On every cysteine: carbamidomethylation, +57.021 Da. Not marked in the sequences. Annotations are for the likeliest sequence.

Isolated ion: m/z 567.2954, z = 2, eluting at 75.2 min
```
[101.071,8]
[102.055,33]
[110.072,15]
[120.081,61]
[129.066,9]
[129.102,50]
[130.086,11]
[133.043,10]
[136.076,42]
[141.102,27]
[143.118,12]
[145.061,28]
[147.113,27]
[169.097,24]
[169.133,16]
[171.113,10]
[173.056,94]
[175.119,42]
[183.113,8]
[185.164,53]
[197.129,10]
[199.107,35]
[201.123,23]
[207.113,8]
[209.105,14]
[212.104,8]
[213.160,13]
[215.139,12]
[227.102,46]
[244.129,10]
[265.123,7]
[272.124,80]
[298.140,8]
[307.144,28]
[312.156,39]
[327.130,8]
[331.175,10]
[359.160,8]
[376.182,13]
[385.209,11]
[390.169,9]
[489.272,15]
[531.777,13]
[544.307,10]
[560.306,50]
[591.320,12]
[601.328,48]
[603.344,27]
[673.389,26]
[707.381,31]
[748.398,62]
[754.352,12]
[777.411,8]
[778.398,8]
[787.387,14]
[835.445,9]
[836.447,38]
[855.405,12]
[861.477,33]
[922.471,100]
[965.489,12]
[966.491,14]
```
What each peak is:
mz,ion
147.113,y1
376.182,y3
489.272,y4
560.306,y5
673.389,y6
836.447,y7
965.489,y8
531.777,y9²⁺
169.097,b2
298.140,b3
129.102,y1-H2O
130.086,y1-NH3
244.129,y2-H2O
359.160,y3-NH3
141.102,a2
390.169,PEY internal
102.055,immonium E
136.076,immonium Y
966.491,y8 isotope
Peptide: APEYLALNDK 99%
Chemical formula: C51H80N12O17
Monoisotopic mass: 1132.5764 Da
Cleavages seen: 8 of 9
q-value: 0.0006
Neutral mass: 1132.576 Da
Residues whose order the peaks leave open: N8-D9

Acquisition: Proteins were digested with trypsin. Acquired on Q Exactive.